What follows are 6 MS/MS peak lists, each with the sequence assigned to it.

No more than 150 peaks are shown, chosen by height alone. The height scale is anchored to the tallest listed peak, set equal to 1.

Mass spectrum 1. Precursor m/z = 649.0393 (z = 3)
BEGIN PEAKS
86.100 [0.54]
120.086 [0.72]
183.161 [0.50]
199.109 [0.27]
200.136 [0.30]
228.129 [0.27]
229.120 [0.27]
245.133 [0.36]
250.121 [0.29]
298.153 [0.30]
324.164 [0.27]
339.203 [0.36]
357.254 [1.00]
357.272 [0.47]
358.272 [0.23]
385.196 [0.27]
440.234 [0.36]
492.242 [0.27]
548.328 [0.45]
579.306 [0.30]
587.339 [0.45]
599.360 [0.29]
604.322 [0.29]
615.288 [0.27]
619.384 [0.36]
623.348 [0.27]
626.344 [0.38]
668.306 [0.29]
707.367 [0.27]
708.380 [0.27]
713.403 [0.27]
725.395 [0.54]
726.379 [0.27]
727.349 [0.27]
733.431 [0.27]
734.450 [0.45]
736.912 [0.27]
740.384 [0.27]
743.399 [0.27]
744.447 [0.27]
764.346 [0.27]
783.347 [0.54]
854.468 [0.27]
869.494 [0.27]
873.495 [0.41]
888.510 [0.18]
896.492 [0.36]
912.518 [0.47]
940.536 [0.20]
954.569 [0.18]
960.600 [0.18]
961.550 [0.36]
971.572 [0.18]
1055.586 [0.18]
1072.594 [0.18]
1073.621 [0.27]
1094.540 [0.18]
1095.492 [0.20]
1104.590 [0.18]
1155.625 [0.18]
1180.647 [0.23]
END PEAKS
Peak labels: y3 357.254; y5 619.384; b6-NH3 708.380; b6 725.395; y6 733.431; b7-H2O 854.468; y9 1073.621
Rank 1: VWTPLQFININYVPLK
Estimated probability: 0.90

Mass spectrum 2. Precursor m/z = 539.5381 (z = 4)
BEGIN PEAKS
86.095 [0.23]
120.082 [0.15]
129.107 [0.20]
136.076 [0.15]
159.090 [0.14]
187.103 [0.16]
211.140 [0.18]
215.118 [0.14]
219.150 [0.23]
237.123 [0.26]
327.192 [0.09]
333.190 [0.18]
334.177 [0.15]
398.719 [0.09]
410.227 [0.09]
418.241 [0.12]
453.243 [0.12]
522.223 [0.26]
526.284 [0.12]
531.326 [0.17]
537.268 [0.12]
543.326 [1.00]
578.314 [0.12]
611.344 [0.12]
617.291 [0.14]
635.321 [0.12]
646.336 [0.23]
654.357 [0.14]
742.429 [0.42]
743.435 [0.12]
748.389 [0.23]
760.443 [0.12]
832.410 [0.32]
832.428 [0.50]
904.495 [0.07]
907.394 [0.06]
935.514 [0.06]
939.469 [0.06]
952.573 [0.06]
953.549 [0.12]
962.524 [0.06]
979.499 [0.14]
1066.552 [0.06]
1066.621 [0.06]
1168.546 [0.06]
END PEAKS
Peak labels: L/I immonium 86.095; Y immonium 136.076; a2 237.123; y6-H2O²⁺ 327.192; y3 333.190; b4 522.223; y5 543.326; b5-H2O 617.291; y12-NH3²⁺ 646.336; y6-NH3 654.357; y7 742.429; y7 13C 743.435; b6 748.389; y9-NH3 935.514; y9 952.573; y10 1066.621
Rank 1: TYQELLVNQNPIAQPLASR
Estimated probability: 0.90

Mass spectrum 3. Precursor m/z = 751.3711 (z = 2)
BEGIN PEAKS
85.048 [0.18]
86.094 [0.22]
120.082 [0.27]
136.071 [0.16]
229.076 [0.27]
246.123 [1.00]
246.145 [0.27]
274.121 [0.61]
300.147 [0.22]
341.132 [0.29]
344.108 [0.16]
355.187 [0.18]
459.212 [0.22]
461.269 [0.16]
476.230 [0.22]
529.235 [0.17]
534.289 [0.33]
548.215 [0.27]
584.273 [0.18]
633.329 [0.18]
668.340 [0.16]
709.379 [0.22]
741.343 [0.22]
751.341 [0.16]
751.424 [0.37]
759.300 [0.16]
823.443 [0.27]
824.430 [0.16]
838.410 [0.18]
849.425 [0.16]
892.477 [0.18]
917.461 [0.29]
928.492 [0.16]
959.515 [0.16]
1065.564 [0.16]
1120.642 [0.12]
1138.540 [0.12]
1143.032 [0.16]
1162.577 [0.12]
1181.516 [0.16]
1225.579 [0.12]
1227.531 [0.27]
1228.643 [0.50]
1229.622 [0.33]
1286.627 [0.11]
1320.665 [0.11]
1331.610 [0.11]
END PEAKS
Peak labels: L/I immonium 86.094; F immonium 120.082; a2 246.123; b2 274.121; y4 461.269; b4-H2O 548.215; y6 709.379; y7 823.443; y9 1065.564; y10 1228.643
Rank 1: C[+57.0215]LYELNFTVQSK
Estimated probability: 0.90

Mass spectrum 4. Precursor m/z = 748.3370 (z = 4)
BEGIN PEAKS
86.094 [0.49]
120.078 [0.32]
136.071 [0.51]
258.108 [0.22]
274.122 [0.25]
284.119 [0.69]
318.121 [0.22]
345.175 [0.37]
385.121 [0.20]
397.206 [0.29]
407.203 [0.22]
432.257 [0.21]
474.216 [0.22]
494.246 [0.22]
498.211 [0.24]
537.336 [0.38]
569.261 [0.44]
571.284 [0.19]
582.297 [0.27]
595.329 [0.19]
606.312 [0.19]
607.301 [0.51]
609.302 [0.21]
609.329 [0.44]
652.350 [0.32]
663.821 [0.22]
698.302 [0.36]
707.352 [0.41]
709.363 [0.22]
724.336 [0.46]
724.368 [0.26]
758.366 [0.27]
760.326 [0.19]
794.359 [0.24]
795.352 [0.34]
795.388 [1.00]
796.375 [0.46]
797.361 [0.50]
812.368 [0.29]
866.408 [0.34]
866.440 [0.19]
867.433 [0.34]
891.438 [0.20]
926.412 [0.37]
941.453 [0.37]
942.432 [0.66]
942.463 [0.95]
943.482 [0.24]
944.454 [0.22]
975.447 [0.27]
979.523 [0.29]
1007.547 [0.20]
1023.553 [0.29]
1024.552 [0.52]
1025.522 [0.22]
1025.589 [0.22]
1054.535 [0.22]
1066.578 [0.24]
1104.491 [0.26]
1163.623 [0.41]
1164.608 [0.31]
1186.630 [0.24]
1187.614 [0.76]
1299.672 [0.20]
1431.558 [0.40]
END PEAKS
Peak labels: L/I immonium 86.094; F immonium 120.078; internal AAD 258.108; y3-H2O 345.175; b3 385.121; b4 498.211; b5 569.261; y11²⁺ 582.297; y5 609.329; b6 698.302; y6 724.368; y7 795.388; b7 797.361; y8 866.440; b8 926.412; y9 979.523; y11 1163.623; b12 1431.558
Rank 1: SHC[+57.0215]IAEVENDEM[+15.9949]PADLPSLAADFVESK
Estimated probability: 0.90

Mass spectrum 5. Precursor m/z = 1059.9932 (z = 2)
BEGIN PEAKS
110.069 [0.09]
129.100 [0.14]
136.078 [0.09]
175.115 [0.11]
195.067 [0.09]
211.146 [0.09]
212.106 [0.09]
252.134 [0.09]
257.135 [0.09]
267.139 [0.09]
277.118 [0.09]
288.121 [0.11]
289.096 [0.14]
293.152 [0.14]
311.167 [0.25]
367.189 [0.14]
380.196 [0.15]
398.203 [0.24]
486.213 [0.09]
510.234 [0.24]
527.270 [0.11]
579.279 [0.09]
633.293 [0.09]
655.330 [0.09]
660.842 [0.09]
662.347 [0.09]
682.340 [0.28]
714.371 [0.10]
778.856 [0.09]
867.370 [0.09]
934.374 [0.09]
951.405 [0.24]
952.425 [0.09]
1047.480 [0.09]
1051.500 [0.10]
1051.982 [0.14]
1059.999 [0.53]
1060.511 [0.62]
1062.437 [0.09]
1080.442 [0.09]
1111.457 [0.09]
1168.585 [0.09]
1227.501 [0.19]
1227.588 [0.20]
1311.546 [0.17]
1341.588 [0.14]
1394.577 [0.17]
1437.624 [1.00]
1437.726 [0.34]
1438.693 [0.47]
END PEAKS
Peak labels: H immonium 110.069; y1 175.115; b2 212.106; b3 311.167; b4-H2O 380.196; b4 398.203; b5-H2O 527.270; b12-NH3²⁺ 633.293; b6 682.340; y13-H2O²⁺ 778.856; y8-NH3 934.374; y8 951.405; prec-NH3²⁺ 1051.500; y9-H2O 1062.437; y9 1080.442; b10 1168.585; y10 1227.501
Rank 1: NPVSFHPLFEGGLC[+57.0215]QTC[+57.0215]R
Estimated probability: 0.90

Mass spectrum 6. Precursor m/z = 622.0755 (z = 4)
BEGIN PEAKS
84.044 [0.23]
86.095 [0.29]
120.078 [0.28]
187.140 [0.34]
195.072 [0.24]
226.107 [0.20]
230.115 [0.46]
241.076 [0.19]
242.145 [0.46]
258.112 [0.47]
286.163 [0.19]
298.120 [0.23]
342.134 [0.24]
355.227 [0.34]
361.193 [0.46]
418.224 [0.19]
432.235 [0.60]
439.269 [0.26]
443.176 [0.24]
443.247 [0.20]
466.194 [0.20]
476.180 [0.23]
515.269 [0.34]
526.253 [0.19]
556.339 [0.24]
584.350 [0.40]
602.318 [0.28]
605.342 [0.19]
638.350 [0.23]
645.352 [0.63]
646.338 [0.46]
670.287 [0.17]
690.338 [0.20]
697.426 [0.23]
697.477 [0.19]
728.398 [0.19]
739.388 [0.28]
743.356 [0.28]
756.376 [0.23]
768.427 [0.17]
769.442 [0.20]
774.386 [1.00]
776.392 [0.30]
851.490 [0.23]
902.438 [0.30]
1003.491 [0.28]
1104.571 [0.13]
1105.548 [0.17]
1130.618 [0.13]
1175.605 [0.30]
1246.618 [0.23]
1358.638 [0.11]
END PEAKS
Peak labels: E-H2O immonium 84.044; L/I immonium 86.095; b2 230.115; y2 361.193; y3 432.235; b5 584.350; y5 645.352; b6 697.426; y13-H2O²⁺ 743.356; y6-H2O 756.376; y6 774.386; b8-H2O 851.490; y7 902.438; y8 1003.491; y11 1246.618; y12-NH3 1358.638
Rank 1: TQQLLLATLQEAATTQENVAWR
Estimated probability: 0.90

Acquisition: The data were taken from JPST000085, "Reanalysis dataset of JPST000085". In terms of species, the sample is from Homo sapiens. Proteolysis was carried out with trypsin. What were the spectra measured on? TripleTOF 5600.